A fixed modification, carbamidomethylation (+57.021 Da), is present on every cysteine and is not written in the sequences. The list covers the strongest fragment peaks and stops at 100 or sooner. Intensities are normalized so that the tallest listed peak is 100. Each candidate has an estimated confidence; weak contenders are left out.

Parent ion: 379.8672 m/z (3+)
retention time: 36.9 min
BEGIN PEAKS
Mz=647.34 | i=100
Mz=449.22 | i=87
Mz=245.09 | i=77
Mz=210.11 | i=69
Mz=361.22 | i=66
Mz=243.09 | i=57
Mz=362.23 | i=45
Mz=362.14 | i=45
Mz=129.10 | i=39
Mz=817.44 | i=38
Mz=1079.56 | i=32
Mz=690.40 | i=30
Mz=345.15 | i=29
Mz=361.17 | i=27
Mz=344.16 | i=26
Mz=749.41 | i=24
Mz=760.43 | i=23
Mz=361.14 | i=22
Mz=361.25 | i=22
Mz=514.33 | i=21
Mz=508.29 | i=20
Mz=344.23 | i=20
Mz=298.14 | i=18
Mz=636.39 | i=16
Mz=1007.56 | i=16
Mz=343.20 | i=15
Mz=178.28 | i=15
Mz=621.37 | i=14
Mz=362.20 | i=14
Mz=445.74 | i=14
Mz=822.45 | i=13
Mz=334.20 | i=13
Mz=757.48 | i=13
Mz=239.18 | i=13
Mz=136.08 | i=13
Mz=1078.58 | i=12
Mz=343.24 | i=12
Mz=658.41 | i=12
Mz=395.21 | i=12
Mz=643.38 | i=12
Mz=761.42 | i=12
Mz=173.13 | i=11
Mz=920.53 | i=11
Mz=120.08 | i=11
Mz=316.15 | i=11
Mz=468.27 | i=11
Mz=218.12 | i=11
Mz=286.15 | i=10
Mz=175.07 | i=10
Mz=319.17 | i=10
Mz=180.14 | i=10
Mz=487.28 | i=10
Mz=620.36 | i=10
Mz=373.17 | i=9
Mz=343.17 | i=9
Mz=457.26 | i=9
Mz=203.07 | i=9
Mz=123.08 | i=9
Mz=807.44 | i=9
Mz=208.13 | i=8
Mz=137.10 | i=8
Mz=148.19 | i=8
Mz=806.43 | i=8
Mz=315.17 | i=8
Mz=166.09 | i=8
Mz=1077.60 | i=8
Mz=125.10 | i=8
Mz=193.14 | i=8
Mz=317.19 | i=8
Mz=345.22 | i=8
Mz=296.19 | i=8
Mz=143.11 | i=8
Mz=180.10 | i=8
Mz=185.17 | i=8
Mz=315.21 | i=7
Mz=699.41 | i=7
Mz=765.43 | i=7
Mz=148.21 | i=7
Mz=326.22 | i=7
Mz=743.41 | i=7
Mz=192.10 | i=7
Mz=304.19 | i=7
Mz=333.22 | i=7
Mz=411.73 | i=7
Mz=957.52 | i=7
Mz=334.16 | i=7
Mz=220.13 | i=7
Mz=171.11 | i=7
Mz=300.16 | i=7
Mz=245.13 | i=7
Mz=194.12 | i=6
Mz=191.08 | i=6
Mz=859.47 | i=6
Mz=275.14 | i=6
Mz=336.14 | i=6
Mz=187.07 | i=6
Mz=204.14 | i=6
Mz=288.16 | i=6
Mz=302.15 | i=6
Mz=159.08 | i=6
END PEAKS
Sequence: DSIGEKLGRY
Conf.: confident, 99%
Alternatives: none
Formula: C49H80N14O17
Theoretical neutral mass: 1136.5826 Da
Intensity explained: 27%
Protein match: Protein MON2 homolog (MON2, Q7Z3U7)
Protein positions: 1213-1222
Organism: Homo sapiens
Precursor neutral mass: 1136.580 Da
Peak identities: y3 +GRY (395.21) | y4 +L (508.29) | y5 +K (636.39) | y6 +E (765.43) | y7 +G (822.45) | y7^2 (411.73) | y8^2 +I (468.27) | z5 (620.36) | z6 +E (749.41) | z7 +G (806.43) | b2 +DS (203.07) | b3 +I (316.15) | b4 +G (373.17) | c6 (647.34) | c7 +L (760.43) | c8 +G (817.44) | c9^2 +R (487.28) | z5+H (621.37) | z7+H (807.44) | z8+H (920.53) | z9+H (1007.56) | b3-H2O (298.14) | a2 (175.07) | a3 (288.16) | internal-IGE (300.16) | internal-GEK (315.17) | Y immonium (136.08)

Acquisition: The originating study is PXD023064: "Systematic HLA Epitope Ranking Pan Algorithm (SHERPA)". Source organism: Homo sapiens. Was there a digestion step? No, the peptides were measured without protease treatment. Instrument: Orbitrap Fusion Lumos (fragmentation by EThcD).